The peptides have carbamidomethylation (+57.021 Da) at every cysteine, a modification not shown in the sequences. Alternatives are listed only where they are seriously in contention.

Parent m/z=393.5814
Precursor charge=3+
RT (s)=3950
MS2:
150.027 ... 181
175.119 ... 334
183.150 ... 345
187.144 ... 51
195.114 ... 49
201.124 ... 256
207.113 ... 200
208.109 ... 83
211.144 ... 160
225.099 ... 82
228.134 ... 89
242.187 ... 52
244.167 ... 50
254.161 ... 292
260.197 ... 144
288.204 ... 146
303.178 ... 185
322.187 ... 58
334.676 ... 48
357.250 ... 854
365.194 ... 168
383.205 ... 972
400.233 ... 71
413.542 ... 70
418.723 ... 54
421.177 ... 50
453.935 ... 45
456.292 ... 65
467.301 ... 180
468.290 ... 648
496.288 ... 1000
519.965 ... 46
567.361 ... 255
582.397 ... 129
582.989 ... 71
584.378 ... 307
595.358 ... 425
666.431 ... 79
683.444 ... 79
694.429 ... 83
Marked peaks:
496.29: b4
383.21: b3
357.25: y3
468.29: a4
595.36: b5
183.15: internal-PL-CO
584.38: y5
254.16: b2
567.36: a5
467.30: y4-H2O
365.19: b3-H2O
211.14: internal-PL
260.20: y2
228.13: internal-VQ
694.43: b6
666.43: a6
683.44: y6
242.19: y2-H2O
Leading candidate: RPEIVVQPLK (confidence 99%)
Molecular formula: C54H95N15O14; Calculated monoisotopic mass: 1177.7183 Da; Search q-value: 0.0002; Organism: Mus musculus; Precursor neutral mass: 1177.722 Da

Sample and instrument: The sample is from Mus musculus. Digestion: trypsin. Instrument: Q Exactive.